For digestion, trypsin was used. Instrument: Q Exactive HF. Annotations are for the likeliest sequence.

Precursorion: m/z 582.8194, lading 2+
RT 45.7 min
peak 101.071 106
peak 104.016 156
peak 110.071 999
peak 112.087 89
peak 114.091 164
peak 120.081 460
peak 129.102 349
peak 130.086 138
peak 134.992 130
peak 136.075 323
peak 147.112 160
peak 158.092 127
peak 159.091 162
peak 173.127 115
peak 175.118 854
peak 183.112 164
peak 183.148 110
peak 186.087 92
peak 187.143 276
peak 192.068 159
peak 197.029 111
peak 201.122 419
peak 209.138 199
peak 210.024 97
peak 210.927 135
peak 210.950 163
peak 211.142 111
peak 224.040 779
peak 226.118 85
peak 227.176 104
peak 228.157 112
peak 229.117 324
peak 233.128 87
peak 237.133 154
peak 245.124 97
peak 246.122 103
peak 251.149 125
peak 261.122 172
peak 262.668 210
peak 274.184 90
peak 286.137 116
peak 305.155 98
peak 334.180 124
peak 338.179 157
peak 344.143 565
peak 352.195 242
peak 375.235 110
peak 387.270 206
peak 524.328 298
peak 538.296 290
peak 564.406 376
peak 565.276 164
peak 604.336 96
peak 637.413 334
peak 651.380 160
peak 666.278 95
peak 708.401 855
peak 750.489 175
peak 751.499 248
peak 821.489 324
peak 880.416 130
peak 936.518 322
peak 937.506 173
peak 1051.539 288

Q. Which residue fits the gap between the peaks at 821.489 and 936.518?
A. The spacing of 115.029 matches aspartate (D), whose residue mass is 115.027.

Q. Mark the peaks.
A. 708.401 (y6) | 175.118 (y1) | 344.143 (b3) | 201.122 (a2) | 229.117 (b2) | 821.489 (y7) | 136.075 (Y immonium) | 936.518 (y8) | 538.296 (y4) | 1051.539 (y9) | 651.380 (y5) | 158.092 (y1-NH3) | 286.137 (internal DLG) | 375.235 (y3) | 245.124 (y2-NH3) | 112.087 (R-NH3 immonium)

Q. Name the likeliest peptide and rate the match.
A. LDDLGLYLSR (high, 99%)